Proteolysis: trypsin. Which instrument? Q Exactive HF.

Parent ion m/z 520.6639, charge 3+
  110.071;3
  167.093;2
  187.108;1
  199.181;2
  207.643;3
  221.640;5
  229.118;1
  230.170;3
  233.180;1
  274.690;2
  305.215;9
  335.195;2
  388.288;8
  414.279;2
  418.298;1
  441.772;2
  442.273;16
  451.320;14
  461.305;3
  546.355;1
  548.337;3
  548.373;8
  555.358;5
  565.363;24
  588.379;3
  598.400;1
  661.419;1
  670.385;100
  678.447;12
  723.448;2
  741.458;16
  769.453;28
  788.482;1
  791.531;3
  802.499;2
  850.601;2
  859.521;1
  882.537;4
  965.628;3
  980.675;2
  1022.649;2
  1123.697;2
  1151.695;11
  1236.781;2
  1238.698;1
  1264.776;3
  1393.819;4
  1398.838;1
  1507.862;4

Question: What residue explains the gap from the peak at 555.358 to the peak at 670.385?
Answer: The observed gap, 115.027, agrees with the residue mass of aspartate (D), 115.027.

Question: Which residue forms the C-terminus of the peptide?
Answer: Lysine, written K.

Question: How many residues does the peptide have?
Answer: A total of 8 residues.

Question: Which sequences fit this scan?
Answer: (+304.21)-HIDVLINK(+304.21)
Match confidence: 99%

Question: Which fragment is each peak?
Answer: 670.385 (b3+), 769.453 (b4+), 565.363 (y2+), 741.458 (a4+), 442.273 (b1+), 451.320 (y1+), 678.447 (y3+), 305.215 (cleaved tag), 221.640 (b1++), 555.358 (b2+), 882.537 (b5+), 791.531 (y4+), 548.337 (y2-NH3+), 110.071 (Imm-H), 414.279 (a1+), 441.772 (b5++), 229.118 (internal-ID), 661.419 (y3-NH3+)

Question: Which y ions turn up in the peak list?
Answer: y1, y2, y3 and y4.

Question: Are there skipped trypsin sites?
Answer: Zero.